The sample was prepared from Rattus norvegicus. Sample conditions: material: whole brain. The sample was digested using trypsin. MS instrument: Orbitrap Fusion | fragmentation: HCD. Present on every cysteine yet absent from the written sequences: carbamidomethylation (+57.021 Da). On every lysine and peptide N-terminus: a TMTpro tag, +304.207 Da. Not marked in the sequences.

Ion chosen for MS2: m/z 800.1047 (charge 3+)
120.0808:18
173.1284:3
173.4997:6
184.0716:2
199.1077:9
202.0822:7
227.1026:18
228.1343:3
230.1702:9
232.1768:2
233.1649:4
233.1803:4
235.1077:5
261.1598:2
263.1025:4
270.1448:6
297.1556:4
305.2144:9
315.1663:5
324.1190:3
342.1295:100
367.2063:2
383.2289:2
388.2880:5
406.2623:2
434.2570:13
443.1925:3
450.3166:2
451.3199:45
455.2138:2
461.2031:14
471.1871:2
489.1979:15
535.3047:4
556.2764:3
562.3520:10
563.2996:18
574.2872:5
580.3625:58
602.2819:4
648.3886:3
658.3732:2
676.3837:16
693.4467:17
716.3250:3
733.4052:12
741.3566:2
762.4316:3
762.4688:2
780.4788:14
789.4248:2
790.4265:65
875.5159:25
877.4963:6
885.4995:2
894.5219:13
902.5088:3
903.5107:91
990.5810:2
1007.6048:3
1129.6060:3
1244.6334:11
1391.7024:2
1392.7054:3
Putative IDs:
1) EELGGLPEDFLNSLEK (99%)
Mods: only the fixed ones
Theoretical neutral mass: 2397.2925 Da
Error: -0.1 ppm
Matched intensity: 90%
Cleavages seen: 14 of 15
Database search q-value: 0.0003
Protein match: Thimet oligopeptidase (Thop1, P24155)
Species: Rattus norvegicus
Labelled peaks: 120.08 imm. F, 184.07 int. NS-H2O, 199.11 int. PE-CO, 202.08 int. NS, 227.10 int. PE, 228.13 int. LN, 233.16 int. FL-CO, 235.11 int. DF-CO, 261.16 int. FL, 263.10 int. DF, 297.16 int. LNS-H2O, 305.21 cleaved tag, 315.17 int. LNS, 324.12 int. PED-H2O, 342.13 int. PED, 406.26 a1, 434.26 b1, 451.32 y1, 455.21 int. LPED, 489.20 int. PEDF, 535.30 a2, 562.35 y2-H2O, 563.30 b2, 580.36 y2, 602.28 int. PEDFL, 648.39 a3, 658.37 b3-H2O, 676.38 b3, 693.45 y3, 716.33 int. PEDFLN, 733.41 b4, 762.43 a5, 762.47 y4-H2O, 780.48 y4, 790.43 b5, 875.52 a6, 877.50 y5-NH3, 885.50 b6-H2O, 894.52 y5, 903.51 b6, 990.58 y6-NH3, 1007.60 y6, 1129.61 b8, 1244.63 b9, 1391.70 b10, 1392.71 b10 13C